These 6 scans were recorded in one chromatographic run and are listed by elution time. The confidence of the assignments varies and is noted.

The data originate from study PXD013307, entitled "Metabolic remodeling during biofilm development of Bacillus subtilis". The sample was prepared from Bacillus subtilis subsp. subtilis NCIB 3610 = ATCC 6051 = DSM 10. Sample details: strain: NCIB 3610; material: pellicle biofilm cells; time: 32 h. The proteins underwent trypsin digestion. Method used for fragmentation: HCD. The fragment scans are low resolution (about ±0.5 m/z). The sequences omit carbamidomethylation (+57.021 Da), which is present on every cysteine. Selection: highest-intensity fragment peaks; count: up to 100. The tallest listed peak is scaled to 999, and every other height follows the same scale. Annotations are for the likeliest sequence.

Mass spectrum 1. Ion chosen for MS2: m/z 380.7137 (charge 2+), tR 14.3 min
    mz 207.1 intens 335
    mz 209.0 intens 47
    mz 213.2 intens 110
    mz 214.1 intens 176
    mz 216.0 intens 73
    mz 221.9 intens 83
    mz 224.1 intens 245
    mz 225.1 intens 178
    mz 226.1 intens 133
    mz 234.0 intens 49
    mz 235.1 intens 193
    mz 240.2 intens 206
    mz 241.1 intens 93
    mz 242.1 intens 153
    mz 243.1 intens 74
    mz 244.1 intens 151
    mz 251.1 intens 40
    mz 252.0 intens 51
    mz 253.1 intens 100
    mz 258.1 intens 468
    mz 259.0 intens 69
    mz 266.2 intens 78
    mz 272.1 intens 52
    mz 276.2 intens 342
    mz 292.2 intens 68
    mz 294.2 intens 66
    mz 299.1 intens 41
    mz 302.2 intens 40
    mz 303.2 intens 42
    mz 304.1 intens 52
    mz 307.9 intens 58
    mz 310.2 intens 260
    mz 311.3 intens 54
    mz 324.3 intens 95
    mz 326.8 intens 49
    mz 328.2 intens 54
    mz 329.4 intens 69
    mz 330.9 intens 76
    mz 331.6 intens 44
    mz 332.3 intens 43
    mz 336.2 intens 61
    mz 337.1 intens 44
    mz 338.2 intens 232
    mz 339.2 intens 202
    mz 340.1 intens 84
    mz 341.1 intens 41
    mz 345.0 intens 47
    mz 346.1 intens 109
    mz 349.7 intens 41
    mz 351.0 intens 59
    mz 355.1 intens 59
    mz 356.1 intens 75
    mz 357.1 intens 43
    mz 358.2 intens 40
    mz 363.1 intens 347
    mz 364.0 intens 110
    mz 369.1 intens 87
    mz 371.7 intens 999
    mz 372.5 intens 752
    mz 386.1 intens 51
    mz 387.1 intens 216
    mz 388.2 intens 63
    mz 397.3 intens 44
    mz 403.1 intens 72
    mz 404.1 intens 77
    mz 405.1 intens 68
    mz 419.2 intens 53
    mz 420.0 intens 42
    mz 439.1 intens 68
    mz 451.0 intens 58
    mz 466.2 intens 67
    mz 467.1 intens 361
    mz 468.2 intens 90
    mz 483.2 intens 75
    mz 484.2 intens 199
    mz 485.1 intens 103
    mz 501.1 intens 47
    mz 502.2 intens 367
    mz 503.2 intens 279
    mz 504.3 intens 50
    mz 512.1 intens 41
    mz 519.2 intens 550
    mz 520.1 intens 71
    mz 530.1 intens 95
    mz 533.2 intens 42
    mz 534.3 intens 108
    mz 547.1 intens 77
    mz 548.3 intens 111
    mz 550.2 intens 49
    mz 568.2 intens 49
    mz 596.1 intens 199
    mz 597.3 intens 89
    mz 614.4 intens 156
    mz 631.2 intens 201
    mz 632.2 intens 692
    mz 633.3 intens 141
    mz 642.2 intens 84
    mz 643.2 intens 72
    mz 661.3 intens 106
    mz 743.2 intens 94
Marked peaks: 214.1 a3, 224.1 b3-18, 242.1 b3, 276.2 y2, 346.1 y3-17, 363.1 y3, 364.0 y3 M+1, 371.7 precursor-18^2, 467.1 b6-18, 468.2 b6-18 M+1, 519.2 y5, 520.1 y5 M+1, 614.4 b7, 632.2 y6, 633.3 y6 M+1
Sequences that fit:
  GALVGSEK | strong, 90%
Modifications: none | Order taken from the database: G1-A2, V4-G5

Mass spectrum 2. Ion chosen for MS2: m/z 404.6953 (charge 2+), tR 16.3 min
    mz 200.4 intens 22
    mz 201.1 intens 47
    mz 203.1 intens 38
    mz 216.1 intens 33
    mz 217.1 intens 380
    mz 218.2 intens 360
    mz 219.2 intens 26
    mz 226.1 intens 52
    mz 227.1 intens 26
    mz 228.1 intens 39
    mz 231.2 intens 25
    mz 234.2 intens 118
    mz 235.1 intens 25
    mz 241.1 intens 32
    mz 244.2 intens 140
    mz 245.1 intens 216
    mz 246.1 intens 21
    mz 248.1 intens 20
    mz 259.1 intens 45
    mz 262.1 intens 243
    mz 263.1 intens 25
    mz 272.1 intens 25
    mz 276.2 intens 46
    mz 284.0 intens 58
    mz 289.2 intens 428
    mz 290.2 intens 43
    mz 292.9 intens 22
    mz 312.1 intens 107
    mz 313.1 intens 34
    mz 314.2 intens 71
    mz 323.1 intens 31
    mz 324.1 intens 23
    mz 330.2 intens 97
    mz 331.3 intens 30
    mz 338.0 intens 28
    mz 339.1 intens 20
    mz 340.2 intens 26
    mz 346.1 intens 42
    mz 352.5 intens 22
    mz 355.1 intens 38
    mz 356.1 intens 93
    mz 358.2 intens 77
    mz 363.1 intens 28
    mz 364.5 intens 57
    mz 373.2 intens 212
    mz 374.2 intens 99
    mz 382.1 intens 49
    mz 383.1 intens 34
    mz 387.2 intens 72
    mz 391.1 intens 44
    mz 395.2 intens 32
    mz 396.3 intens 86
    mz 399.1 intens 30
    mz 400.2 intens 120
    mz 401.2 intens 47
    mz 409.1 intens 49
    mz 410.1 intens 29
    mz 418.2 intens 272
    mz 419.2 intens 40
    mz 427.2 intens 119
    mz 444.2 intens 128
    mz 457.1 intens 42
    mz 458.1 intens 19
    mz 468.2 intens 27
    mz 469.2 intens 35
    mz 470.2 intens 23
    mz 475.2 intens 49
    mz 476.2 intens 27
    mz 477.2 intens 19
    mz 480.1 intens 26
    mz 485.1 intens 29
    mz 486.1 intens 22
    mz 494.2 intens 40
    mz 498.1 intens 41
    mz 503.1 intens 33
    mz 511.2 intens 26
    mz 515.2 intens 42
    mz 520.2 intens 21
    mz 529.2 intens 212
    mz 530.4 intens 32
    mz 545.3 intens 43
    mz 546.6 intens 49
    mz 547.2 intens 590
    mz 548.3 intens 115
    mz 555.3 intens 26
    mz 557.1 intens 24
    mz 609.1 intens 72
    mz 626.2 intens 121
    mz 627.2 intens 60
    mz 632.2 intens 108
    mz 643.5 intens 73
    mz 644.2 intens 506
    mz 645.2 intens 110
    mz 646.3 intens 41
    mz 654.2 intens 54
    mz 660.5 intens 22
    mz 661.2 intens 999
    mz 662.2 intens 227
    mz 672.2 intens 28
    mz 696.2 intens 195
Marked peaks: 218.2 y2, 234.2 a2, 244.2 b2-18, 245.1 b2-17, 262.1 b2, 289.2 y3, 363.1 a3, 373.2 b3-18, 391.1 b3, 400.2 y4-18, 418.2 y4, 419.2 y4 M+1, 520.2 b4, 547.2 y5, 548.3 y5 M+1, 644.2 b6-18, 661.2 y6
Sequences that fit:
  FNEEAAK | strong, 95%
Modifications: none | Order taken from the database: A6-K7

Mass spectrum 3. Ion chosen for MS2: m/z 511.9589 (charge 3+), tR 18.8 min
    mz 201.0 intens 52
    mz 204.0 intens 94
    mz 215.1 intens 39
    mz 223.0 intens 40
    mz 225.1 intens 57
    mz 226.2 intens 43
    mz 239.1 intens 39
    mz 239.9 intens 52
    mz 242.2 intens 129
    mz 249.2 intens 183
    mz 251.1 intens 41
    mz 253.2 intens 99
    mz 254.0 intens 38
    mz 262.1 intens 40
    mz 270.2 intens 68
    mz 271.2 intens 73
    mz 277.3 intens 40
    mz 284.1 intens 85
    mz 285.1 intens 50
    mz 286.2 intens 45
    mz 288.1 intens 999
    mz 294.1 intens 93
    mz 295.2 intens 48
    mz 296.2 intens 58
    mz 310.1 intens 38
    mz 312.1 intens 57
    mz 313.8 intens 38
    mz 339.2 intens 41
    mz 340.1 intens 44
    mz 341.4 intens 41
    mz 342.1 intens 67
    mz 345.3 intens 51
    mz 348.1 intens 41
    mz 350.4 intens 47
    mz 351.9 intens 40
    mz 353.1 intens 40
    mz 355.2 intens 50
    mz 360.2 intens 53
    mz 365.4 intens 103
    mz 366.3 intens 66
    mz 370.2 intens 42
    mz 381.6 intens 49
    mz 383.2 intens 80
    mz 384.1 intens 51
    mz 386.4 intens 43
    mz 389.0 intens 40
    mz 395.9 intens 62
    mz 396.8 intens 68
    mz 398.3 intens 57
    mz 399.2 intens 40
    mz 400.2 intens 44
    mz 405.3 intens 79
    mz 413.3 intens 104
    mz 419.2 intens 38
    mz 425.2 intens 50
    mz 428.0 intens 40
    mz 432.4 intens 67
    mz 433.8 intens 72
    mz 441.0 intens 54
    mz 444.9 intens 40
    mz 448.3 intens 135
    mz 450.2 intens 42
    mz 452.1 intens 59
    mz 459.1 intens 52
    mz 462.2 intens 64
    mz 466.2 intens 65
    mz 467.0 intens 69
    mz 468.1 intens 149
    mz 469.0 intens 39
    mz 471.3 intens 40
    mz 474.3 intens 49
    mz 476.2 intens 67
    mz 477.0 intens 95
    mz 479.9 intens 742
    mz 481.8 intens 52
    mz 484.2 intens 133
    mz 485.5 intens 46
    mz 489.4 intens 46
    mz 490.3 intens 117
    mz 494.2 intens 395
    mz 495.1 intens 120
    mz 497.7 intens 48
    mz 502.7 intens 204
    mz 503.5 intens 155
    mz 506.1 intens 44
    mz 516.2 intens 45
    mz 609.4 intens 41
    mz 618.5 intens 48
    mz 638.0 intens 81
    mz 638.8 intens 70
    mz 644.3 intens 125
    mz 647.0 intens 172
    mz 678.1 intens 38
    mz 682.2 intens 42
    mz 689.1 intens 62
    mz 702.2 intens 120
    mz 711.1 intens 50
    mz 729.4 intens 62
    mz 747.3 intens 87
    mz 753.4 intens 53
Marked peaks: 242.2 b2, 249.2 y7^3, 370.2 b3, 474.3 y4, 477.0 y9^2, 647.0 y12^2
Sequences that fit:
  IQQVIHAAAQNGRK | weak, 55%
  something else | weak, 45%

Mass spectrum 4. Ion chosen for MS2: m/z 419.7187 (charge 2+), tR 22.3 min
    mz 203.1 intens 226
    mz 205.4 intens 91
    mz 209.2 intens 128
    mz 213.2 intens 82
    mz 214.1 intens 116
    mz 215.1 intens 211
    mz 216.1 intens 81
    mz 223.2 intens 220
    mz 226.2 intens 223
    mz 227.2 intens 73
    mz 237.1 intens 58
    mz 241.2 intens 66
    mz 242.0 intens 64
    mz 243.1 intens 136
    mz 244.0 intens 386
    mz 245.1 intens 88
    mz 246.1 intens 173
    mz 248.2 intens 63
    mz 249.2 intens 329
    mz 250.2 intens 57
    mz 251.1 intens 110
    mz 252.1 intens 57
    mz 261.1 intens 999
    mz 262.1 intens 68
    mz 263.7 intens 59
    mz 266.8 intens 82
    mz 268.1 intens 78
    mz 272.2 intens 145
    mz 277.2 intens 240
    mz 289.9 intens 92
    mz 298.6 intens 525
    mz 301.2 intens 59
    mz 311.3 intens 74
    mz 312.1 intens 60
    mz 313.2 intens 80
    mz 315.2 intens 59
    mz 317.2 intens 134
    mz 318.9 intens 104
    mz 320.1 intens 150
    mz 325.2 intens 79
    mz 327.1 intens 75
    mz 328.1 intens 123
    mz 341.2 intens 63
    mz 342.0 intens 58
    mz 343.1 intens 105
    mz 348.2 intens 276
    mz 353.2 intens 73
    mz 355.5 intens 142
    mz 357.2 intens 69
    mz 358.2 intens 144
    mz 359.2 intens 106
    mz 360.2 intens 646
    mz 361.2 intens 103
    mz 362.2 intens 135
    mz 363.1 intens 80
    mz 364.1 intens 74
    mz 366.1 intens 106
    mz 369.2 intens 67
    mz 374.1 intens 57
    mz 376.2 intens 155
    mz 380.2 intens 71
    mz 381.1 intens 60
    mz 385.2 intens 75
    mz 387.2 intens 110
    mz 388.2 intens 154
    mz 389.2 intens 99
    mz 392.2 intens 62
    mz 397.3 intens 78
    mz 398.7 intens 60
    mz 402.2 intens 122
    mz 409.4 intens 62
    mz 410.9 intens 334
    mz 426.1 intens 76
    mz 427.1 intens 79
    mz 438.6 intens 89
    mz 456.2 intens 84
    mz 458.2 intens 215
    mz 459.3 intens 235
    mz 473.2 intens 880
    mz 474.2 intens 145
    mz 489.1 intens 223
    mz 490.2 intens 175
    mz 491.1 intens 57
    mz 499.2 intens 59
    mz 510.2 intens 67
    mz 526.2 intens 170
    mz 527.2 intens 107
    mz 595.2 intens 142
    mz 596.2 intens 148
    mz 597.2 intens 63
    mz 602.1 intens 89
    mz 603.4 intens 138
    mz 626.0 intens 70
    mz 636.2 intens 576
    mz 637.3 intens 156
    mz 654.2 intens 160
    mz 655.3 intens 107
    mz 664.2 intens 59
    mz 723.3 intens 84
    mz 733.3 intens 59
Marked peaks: 203.1 b2, 243.1 y2-18, 261.1 y2, 348.2 b3-18, 360.2 y3, 361.2 y3 M+1, 366.1 b3, 410.9 precursor-18^2, 473.2 y4, 474.2 y4 M+1, 636.2 y5, 637.3 y5 M+1, 723.3 y6
Sequences that fit:
  DSYLVNK | moderate, 70%
  something else | very weak, 30%

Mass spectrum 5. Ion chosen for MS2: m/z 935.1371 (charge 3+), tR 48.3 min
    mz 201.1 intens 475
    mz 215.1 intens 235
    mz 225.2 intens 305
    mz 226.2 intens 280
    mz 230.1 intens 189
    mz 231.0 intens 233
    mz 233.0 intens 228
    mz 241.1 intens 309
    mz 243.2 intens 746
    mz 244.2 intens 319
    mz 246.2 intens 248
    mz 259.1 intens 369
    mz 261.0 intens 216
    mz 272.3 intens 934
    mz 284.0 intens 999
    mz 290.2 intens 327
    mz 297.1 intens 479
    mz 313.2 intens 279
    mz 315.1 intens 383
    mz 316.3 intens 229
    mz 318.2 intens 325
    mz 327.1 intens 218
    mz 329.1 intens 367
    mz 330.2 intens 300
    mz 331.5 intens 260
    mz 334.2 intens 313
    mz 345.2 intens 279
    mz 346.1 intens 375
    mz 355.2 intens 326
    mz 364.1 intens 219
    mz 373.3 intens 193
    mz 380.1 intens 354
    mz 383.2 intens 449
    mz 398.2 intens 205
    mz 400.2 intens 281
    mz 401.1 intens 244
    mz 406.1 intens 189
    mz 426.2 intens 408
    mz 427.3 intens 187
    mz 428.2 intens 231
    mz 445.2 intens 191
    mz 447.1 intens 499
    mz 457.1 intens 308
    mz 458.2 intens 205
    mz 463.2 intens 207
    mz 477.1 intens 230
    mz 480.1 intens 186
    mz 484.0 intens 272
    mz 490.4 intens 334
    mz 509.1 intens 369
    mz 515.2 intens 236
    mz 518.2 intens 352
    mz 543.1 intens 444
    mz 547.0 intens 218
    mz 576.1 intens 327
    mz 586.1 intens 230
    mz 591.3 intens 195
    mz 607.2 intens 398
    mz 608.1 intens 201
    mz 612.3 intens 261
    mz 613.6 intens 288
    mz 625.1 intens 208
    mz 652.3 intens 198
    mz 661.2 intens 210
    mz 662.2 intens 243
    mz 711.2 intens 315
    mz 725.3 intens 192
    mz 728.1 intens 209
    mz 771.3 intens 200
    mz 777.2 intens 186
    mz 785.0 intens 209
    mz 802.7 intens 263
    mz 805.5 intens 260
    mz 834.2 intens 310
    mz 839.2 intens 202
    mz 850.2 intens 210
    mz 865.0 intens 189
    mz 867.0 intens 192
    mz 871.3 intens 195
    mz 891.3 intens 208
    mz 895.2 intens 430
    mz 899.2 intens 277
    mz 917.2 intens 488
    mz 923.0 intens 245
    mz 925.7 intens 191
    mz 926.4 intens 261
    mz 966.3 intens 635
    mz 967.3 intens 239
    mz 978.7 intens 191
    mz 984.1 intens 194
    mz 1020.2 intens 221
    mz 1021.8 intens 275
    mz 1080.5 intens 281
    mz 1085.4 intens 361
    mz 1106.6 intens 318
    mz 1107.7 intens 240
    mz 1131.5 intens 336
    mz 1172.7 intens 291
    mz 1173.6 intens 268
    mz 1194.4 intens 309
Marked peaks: no ion series assigned
Sequences that fit: unassigned

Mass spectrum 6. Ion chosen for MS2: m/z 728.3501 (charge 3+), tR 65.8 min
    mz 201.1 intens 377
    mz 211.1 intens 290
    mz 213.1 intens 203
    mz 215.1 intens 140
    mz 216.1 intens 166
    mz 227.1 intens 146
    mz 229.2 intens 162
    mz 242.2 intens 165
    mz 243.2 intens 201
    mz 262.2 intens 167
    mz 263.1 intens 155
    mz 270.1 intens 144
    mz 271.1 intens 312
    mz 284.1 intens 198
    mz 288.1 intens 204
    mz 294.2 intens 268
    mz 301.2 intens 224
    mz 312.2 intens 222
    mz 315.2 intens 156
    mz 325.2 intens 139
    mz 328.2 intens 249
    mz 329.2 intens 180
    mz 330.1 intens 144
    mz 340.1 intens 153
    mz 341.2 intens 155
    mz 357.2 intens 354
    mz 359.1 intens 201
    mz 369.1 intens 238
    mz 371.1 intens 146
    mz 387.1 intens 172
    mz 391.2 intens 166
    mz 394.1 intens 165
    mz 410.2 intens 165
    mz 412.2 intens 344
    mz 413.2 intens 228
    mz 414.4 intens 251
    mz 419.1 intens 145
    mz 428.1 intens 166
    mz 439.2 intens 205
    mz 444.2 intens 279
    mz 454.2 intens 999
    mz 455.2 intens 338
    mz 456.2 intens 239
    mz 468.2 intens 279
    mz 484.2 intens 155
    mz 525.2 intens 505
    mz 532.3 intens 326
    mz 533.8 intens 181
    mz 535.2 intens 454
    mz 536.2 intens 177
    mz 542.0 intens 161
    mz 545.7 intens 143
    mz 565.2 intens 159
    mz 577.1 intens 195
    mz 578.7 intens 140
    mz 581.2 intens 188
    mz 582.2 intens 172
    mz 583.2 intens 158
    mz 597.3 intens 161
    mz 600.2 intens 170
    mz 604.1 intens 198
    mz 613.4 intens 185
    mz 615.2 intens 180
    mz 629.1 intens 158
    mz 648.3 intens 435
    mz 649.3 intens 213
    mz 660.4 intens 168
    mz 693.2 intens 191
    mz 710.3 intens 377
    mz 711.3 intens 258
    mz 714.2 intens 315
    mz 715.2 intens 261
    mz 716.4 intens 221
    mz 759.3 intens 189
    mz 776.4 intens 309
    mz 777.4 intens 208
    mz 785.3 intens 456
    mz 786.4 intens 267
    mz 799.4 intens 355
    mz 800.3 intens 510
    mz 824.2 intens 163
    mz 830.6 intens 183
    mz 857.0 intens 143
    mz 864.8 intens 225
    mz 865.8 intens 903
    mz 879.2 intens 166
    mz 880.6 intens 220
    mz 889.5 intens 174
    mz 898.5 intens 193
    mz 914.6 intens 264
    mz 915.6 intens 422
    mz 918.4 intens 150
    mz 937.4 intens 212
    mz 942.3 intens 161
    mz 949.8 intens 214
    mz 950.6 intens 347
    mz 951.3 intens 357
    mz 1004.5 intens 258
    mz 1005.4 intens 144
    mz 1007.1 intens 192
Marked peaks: no ion series assigned
Sequences that fit: none found